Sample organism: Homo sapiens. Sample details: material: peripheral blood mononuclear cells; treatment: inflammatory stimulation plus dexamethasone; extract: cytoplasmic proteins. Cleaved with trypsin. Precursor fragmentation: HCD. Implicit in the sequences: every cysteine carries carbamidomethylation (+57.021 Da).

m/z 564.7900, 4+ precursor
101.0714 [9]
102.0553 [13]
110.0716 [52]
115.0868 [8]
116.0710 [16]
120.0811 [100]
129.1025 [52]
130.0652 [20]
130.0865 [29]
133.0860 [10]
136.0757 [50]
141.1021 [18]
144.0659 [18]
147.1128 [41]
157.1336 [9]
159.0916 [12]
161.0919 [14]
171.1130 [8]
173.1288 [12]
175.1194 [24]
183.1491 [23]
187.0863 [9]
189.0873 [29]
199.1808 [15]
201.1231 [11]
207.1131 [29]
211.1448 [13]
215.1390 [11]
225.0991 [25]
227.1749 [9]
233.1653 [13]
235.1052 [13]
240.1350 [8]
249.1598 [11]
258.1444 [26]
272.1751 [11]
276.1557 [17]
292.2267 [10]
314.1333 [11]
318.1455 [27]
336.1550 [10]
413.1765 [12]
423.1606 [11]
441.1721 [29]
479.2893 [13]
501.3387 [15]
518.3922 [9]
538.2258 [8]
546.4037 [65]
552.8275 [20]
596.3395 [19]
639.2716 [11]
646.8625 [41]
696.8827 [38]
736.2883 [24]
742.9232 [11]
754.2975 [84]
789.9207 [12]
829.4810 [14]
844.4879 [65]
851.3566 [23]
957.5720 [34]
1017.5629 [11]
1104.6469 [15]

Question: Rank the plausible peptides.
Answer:
  DTSHPTDPLTSFLGLRLEEK | 90%

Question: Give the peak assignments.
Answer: y1 at 147.1128 | y2 at 276.1557 | y7 at 844.4879 | y8 at 957.5720 | y8++ at 479.2893 | y9 at 1104.6469 | y9++ at 552.8275 | y10++ at 596.3395 | y11++ at 646.8625 | b4 at 441.1721 | b5 at 538.2258 | b6 at 639.2716 | b7 at 754.2975 | b8 at 851.3566 | y1-H2O at 129.1025 | y1-NH3 at 130.0865 | y2-H2O at 258.1444 | y13-H2O++ at 742.9232 | b4-H2O at 423.1606 | b7-H2O at 736.2883 | a2 at 189.0873 | a4 at 413.1765 | int(LG) at 171.1130 | int(PL-CO) at 183.1491 | int(SF-CO) at 207.1131 | int(PL) at 211.1448 | int(LT) at 215.1390 | int(SH) at 225.0991 | int(SF) at 235.1052 | int(PTD) at 314.1333 | int(TSF-H2O) at 318.1455 | int(TSF) at 336.1550 | imm E at 102.0553 | imm H at 110.0716 | imm F at 120.0811

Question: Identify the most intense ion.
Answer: Peak at m/z 120.0811, assigned imm F: the immonium ion of phenylalanine.

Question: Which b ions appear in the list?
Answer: b4, b5, b6, b7 and b8.

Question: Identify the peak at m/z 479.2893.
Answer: m/z: 479.2893 | Ion: y8++ | Description: the last 8 residues (LGLRLEEK), charge 2+

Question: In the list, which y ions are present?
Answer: y1, y2, y7, y8, y9, y10 and y11.